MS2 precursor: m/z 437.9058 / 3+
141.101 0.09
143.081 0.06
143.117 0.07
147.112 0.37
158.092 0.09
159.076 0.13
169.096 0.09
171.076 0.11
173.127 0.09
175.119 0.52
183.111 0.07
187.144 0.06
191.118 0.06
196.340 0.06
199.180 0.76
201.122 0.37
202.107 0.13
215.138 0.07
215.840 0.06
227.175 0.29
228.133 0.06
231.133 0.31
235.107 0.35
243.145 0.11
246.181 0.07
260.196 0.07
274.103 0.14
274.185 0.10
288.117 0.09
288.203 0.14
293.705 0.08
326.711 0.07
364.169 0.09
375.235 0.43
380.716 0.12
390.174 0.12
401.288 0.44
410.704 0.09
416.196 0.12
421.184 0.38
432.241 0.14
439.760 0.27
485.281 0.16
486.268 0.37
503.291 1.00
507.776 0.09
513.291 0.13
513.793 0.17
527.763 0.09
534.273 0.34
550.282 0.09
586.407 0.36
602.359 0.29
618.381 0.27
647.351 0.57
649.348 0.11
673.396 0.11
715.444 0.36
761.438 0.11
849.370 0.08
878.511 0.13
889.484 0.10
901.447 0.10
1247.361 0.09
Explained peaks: y1 +R (175.119), y2 +L (288.203), y3 +L (401.288), y4 +K[+57.0215] (586.407), y4^2+ (293.705), y5 +E (715.444), y6 +Y (878.511), y6^2+ (439.760), y7^2+ +F (513.291), y1-17 (158.092), b4-18 (416.196), y7^2+ iso1 (513.793)
Match: QSAFYEK[+57.0215]LLR, 90%
Mods: carbamidomethylation on K7 | Calculated mass: 1310.6983 Da | Bond coverage: 7 of 9 | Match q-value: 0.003 | From protein: Uncharacterized protein (Bd2383, Q6MKK5) | Taxon: Bdellovibrio bacteriovorus | Observed mass: 1310.696 Da

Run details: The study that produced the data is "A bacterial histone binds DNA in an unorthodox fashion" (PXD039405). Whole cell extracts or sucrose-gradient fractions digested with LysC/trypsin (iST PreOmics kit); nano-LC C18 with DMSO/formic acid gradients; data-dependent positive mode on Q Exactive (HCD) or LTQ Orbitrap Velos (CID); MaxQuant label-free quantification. The sample: organism: Bdellovibrio bacteriovorus; material: cells; extract: whole cell extract; method: Q Exactive, HCD, 120 min gradient. Digestion: trypsin. Fragmentation type: HCD.